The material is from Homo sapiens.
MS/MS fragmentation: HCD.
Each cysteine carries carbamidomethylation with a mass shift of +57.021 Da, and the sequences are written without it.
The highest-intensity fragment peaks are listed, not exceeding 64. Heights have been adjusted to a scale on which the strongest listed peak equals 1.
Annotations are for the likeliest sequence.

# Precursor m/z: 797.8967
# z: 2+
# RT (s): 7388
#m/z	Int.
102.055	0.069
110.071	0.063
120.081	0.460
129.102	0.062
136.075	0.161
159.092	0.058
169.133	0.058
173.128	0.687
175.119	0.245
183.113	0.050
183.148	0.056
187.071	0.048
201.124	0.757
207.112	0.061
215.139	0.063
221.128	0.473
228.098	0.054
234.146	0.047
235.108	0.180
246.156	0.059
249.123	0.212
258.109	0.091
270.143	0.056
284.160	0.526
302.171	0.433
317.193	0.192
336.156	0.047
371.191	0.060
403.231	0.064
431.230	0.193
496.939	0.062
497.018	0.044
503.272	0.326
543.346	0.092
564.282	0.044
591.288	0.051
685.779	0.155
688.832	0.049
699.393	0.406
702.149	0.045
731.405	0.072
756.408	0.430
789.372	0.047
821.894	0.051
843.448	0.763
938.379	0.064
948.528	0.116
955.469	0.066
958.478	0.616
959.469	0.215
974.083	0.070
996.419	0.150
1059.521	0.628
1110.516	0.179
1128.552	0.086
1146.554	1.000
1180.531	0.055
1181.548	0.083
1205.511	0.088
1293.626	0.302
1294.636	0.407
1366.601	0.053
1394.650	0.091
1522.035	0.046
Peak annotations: 120.081 -> Imm-F, 159.092 -> Imm-W, 173.128 -> a2+, 175.119 -> y1+, 183.113 -> b2-H2O+, 201.124 -> b2+, 207.112 -> int(FS-CO), 215.139 -> int(LT), 221.128 -> int(TF-CO), 235.108 -> int(FS), 246.156 -> y2+, 249.123 -> int(TF), 284.160 -> b3-H2O+, 302.171 -> b3+, 317.193 -> y3+, 336.156 -> int(TFS), 431.230 -> b4-H2O+, 503.272 -> y4+, 688.832 -> y13-H2O++, 699.393 -> y6+, 756.408 -> y7+, 843.448 -> y8+, 958.478 -> y9+, 1059.521 -> y10+, 1128.552 -> y11-H2O+, 1146.554 -> y11+, 1293.626 -> y12+, 1294.636 -> y12+ 13C
Interpretation: SLTFSTDSGPVWAAR 99%
Mass error: +0.1 ppm
Source protein: Cytochrome P450 1A2 (CYP1A2, P05177)
Position in protein: 122-136
Species: Homo sapiens
Stretches of unproven order: S1-L2, P10-V11